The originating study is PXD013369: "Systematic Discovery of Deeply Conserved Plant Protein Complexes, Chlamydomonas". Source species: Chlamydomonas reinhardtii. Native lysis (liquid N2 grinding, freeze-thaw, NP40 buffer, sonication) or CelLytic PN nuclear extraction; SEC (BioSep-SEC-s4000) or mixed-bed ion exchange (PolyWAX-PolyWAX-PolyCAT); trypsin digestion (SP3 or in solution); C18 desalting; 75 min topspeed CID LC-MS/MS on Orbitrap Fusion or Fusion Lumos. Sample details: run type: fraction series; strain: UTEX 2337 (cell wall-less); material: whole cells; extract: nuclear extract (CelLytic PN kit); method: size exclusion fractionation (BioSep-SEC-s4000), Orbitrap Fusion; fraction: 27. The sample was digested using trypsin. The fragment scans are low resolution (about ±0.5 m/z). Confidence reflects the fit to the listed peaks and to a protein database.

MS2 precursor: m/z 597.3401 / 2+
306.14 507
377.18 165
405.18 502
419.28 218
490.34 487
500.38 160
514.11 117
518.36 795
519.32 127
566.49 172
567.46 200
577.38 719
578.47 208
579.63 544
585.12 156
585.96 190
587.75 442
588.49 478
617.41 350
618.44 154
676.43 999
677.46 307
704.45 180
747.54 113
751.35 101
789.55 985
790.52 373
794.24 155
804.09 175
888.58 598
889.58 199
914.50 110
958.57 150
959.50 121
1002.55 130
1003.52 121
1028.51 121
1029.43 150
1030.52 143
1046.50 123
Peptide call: TGFVIVSALMR
How sure: near certain, 99%
Other candidates: none found
PTMs: none
Chemical formula: C54H92N14O14S
Error: +1.5 ppm
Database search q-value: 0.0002
Protein: mRNA guanylyltransferase (CHLRE_08g376700v5, A0A2K3DHR0)
Residues: 153-163
Precursor neutral mass: 1192.666 Da
Residues the ladder does not order: T1-F3, L9-R11
Identified fragments:
306.14	b3 or y2
377.18	a4
405.18	b4
419.28	y3
490.34	y4
500.38	b5-H2O
518.36	b5
519.32	b5+i
577.38	y5
578.47	y5+i
588.49	parent-H2O²⁺
617.41	b6
618.44	b6+i
676.43	y6
677.46	y6+i
704.45	b7
789.55	y7
790.52	y7+i
888.58	y8
889.58	y8+i